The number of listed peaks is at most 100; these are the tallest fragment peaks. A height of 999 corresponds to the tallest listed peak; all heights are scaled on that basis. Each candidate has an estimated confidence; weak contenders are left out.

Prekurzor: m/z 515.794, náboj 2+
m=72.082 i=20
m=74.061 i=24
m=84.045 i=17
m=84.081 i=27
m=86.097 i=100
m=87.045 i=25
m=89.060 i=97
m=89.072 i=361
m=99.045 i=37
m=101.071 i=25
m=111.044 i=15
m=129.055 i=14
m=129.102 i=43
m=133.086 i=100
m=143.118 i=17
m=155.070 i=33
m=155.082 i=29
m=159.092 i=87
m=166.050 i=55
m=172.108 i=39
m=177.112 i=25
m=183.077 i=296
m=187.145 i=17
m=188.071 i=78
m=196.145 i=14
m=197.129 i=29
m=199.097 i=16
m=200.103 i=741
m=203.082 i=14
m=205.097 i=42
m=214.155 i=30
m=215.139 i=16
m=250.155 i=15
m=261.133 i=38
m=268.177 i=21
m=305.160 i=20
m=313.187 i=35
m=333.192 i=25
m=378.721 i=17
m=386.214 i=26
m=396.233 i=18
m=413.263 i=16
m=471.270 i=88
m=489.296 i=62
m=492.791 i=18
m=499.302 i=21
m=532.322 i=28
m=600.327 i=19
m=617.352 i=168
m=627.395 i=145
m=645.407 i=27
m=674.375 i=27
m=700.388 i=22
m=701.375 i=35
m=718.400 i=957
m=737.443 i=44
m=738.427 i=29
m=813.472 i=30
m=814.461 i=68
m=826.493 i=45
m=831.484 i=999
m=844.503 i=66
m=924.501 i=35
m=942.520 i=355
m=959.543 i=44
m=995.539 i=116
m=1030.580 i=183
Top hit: AQITQRKW (almost certain)
Modifications: none; Explained intensity: 73%; Neutral mass: 1029.573 Da; Order not shown by the fragments: none
Annotated peaks: 205.097: y1; 333.192: y2; 489.296: y3; 617.352: y4; 718.400: y5; 831.484: y6; 959.543: y7; 200.103: b2; 313.187: b3; 826.493: b7; 600.327: y4-NH3; 700.388: y5-H2O; 701.375: y5-NH3; 813.472: y6-H2O; 814.461: y6-NH3; 942.520: y7-NH3; 471.270: y7-H2O++; 183.077: b2-NH3; 172.108: a2; 1030.580: p; 187.145: int(IT-CO); 197.129: int(IT-H2O); 215.139: int(IT); 386.214: int(TQR); 413.263: int(QRK); 499.302: int(ITQR); 74.061: imm. T; 84.045: imm. Q-NH3; 84.081: imm. K-NH3; 86.097: imm. L/I; 101.071: imm. Q; 159.092: imm. W

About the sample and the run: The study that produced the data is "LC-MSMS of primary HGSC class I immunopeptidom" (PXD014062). Derived from Homo sapiens. Recorded for this sample: material: ovarian tumor tissue; clinical group: high-grade serous ovarian carcinoma; extract: MHC class I immunoprecipitated peptides (W6/32). Measurement was carried out with no protease digestion. Data acquired on Q Exactive HF.